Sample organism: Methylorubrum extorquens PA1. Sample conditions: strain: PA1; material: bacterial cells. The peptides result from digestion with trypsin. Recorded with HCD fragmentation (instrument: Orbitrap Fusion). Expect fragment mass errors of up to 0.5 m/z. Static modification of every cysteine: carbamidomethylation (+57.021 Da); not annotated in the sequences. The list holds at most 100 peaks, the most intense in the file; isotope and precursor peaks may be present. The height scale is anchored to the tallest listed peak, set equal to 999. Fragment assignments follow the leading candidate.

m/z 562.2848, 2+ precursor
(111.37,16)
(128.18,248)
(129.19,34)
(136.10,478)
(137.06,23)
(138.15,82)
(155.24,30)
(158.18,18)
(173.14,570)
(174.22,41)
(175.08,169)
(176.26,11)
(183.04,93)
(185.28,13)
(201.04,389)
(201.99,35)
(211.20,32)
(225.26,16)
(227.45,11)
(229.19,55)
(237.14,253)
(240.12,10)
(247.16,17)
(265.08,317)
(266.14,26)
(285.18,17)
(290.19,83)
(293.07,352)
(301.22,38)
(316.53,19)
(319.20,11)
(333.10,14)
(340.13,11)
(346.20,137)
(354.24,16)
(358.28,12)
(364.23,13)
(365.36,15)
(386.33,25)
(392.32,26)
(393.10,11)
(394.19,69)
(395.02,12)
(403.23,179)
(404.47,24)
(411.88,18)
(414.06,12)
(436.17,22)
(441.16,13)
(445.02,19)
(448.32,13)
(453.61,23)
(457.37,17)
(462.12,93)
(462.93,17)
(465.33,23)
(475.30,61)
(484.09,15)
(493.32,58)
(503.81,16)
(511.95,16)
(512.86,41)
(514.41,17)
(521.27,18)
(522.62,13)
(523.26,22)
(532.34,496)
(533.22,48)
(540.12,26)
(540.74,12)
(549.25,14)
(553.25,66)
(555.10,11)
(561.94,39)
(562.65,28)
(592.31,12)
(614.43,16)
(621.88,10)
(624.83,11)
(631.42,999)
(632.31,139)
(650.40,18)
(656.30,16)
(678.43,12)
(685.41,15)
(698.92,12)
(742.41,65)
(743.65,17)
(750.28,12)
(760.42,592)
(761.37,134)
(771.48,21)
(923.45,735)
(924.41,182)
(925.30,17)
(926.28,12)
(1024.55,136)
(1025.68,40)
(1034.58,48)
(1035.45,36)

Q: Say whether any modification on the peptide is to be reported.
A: Modifications to report: none.

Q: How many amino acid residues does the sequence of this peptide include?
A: The peptide is 9 residues long.

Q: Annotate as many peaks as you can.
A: 136.10 = imm. Y, 173.14 = a2, 175.08 = y1, 183.04 = b2-H2O, 201.04 = b2, 290.19 = y2, 346.20 = b3-H2O, 386.33 = y3-NH3, 403.23 = y3, 462.12 = y7++, 465.33 = a4, 475.30 = b4-H2O, 493.32 = b4, 512.86 = y8++, 532.34 = y4, 533.22 = y4 isotope, 631.42 = y5, 632.31 = y5 isotope, 742.41 = y6-H2O, 760.42 = y6, 761.37 = y6 isotope, 923.45 = y7, 924.41 = y7 isotope, 1024.55 = y8, 1025.68 = y8 isotope

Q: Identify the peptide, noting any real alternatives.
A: VTYEVEIDR
Confidence: 99%